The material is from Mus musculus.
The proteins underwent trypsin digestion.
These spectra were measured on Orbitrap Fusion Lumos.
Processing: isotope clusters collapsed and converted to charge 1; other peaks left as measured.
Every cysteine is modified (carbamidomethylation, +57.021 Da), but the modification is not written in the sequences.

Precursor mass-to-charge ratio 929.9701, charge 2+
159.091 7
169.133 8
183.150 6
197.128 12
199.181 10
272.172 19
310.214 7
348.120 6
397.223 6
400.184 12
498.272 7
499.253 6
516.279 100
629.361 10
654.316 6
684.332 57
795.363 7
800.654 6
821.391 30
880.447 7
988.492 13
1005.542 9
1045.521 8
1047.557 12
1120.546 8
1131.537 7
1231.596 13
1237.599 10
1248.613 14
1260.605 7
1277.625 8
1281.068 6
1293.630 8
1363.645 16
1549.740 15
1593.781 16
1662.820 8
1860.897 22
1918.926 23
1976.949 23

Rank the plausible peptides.
VPIWDQDTQFLPGSQK (prob. 99%)

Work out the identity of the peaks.
516.279 = y5 | 629.361 = y6 | 1005.542 = y9 | 1120.546 = y10 | 1248.613 = y11 | 1363.645 = y12 | 1549.740 = y13 | 1662.820 = y14 | 880.447 = y15++ | 197.128 = b2 | 310.214 = b3 | 498.272 = y5-H2O | 499.253 = y5-NH3 | 988.492 = y9-NH3 | 1231.596 = y11-NH3 | 169.133 = a2 | 397.223 = internal-PIW | 159.091 = imm. W

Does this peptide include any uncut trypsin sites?
None present.

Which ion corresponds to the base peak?
The peak at m/z 516.279 belongs to y5, i.e. the last 5 residues (PGSQK), charge 1+.